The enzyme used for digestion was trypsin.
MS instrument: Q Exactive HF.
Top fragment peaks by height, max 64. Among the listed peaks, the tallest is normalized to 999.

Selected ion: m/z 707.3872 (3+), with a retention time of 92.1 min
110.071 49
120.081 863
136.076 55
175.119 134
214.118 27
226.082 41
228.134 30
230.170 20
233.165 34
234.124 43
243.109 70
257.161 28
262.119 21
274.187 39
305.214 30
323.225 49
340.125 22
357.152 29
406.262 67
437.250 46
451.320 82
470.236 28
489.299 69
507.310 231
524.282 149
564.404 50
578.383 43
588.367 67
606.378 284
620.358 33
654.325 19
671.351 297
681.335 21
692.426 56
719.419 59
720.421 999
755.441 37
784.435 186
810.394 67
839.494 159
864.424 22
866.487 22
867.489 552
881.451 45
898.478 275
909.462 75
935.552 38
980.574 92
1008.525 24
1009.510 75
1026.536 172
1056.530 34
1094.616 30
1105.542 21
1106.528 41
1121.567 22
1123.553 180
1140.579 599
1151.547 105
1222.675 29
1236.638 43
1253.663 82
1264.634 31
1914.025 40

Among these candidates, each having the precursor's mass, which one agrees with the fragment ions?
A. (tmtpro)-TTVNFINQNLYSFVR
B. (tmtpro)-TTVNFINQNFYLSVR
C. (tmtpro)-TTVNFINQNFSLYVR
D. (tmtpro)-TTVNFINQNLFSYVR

Choice D ((tmtpro)-TTVNFINQNLFSYVR). The matched b and y ions number 16 for A, 15 for B, 16 for C and 18 for D.

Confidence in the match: very high
Assigned peaks: 120.081 Imm-F; 136.076 Imm-Y; 175.119 y1+; 214.118 int VN; 228.134 int IN; 234.124 int NF-CO; 243.109 int NQ; 257.161 y2-NH3+; 262.119 int NF; 274.187 y2+; 305.214 tag ion; 357.152 int NQN; 406.262 b1+; 437.250 y3+; 470.236 int INQN; 489.299 b2-H2O+; 507.310 b2+; 524.282 y4+; 578.383 a3+; 588.367 b3-H2O+; 606.378 b3+; 654.325 y5-NH3+; 671.351 y5+; 692.426 a4+; 720.421 b4+; 784.435 y6+; 839.494 a5+; 867.489 b5+; 881.451 y7-NH3+; 898.478 y7+; 980.574 b6+; 1008.525 y8-H2O+; 1009.510 y8-NH3+; 1026.536 y8+; 1094.616 b7+; 1123.553 y9-NH3+; 1140.579 y9+; 1222.675 b8+; 1236.638 y10-NH3+; 1253.663 y10+